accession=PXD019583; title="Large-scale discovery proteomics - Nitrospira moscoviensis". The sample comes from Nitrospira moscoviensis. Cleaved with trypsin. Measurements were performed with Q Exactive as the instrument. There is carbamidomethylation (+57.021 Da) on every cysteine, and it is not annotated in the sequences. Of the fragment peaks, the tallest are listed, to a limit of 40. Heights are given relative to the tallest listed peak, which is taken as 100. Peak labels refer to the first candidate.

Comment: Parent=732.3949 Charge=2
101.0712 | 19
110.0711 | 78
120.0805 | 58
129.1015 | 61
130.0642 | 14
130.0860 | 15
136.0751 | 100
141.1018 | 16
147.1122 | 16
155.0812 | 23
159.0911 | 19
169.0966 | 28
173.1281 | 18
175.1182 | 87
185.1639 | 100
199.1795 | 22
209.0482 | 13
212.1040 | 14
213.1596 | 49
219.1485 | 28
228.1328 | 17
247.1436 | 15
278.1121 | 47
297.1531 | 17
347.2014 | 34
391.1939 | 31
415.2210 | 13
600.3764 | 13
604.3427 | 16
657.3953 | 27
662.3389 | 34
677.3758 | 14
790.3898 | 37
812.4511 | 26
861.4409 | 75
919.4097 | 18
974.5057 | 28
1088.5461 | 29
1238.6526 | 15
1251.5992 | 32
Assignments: 175.1182 y(1), 347.2014 y(3), 662.3389 y(6), 790.3898 y(7), 861.4409 y(8), 974.5057 y(9), 1088.5461 y(10), 213.1596 b(2), 185.1639 a(2), 391.1939 int. IYN, 101.0712 Q immonium, 136.0751 Y immonium
Best match: VIYNLAQLSDTAR
Confidence: almost certain, 99%
Modified residues: none
Molecular formula: C64H106N18O21
Precursor mass error: -1.9 ppm
Intensity explained: 47%
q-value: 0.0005